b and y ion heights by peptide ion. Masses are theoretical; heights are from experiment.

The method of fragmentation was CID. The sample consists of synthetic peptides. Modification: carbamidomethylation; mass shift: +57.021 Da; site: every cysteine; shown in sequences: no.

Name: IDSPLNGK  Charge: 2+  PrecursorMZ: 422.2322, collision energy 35
147.11: 1 (y1); 204.13: 2 (y2); 229.12: 17 (b2); 308.18: 3 (y6++); 316.15: 4 (b3);
413.20: 100 (b4); 526.29: 2 (b5); 528.31: 6 (y5); 615.35: 25 (y6); 640.33: 1 (b6);
730.37: 5 (y7)

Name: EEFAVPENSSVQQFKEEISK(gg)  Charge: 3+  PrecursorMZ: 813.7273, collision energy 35
477.20: 1 (b4); 576.27: 3 (b5); 932.46: 100 (y15++); 981.99: 5 (y16++); 1017.51: 3 (y17++);
1091.04: 2 (y18++)

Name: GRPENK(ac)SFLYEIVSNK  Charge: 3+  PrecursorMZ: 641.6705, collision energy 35
261.16: 13 (y2); 348.19: 56 (y3); 362.69: 11 (b6++); 406.21: 23 (b7++); 426.73: 18 (y7++);
440.23: 2 (b4); 447.26: 36 (y4); 479.74: 34 (b8++); 483.27: 8 (y8++); 536.28: 100 (b9++);
554.27: 5 (b5); 556.80: 18 (y9++); 560.34: 28 (y5); 600.32: 5 (y10++); 617.81: 67 (b10++);
682.34: 50 (b11++); 685.37: 3 (y11++); 689.38: 35 (y6); 724.37: 11 (b6); 738.88: 82 (b12++);
742.39: 1 (y12++); 788.41: 99 (b13++); 806.91: 2 (y13++); 811.41: 9 (b7); 831.93: 53 (b14++);
852.45: 68 (y7); 855.44: 3 (y14++); 888.95: 20 (b15++); 958.47: 10 (b8); 965.53: 27 (y8);
1071.56: 8 (b9); 1112.60: 9 (y9); 1199.63: 5 (y10)

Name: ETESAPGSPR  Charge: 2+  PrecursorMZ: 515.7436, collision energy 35
175.12: 21 (y1); 231.10: 16 (b2); 257.14: 14 (y5++); 272.17: 100 (y2); 292.66: 3 (y6++);
336.18: 6 (y7++); 359.20: 31 (y3); 360.14: 17 (b3); 400.70: 23 (y8++); 416.23: 44 (y4);
447.17: 20 (b4); 451.22: 24 (y9++); 513.28: 7 (y5); 518.21: 1 (b5); 584.32: 68 (y6);
615.26: 17 (b6); 671.35: 74 (y7); 672.28: 32 (b7); 759.32: 16 (b8); 800.39: 36 (y8);
856.37: 2 (b9); 901.44: 2 (y9)